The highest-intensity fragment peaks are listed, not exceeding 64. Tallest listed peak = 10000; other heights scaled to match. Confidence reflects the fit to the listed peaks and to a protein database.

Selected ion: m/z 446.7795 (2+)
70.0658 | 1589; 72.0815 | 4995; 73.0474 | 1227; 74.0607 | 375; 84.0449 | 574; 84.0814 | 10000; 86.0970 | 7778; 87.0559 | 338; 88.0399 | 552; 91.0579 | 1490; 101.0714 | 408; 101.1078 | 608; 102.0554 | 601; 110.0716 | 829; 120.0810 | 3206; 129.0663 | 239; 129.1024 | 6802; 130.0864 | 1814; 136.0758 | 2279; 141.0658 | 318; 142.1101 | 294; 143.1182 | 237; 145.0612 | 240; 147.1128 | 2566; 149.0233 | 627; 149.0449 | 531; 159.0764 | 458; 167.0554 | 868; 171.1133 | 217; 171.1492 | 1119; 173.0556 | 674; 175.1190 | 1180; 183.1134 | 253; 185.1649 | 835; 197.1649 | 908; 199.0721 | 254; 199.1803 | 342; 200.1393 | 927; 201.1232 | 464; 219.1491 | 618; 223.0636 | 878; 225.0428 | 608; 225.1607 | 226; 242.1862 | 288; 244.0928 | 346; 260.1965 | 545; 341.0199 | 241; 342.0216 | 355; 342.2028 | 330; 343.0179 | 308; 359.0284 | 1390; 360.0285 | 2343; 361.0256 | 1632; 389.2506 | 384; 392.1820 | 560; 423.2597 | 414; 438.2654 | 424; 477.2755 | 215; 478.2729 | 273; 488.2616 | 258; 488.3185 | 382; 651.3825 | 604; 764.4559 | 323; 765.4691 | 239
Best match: KLLDYLK
How sure: 0.90
Runners-up: KILDYLK - 0.05
The I/L forms fit the peaks equally well.
Mass error: +1.7 ppm
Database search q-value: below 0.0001
Order not fixed by the main ion series: L3-D4
What each peak is (best match):
84.0814: imm K-NH3
86.0970: imm L/I
129.1024: y1-H2O
147.1128: y1
136.0758: imm Y
130.0864: y1-NH3
101.1078: a1
392.1820: int(LDY)
88.0399: imm D
260.1965: y2
438.2654: p-NH3^2
423.2597: y3
342.2028: int(LLD)
764.4559: y6
242.1862: b2
225.1607: b2-NH3

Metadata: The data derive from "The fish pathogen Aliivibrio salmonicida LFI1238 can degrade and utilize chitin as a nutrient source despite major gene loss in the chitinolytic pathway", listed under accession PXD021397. The sample derives from Aliivibrio salmonicida LFI1238. Experimental condition: strain: LFI1238; medium: minimal medium with 1% beta-chitin as sole carbon source; time: mid-exponential phase. Peptides were produced with trypsin as the protease. Peptides were fragmented with HCD and the spectra were recorded on Q Exactive.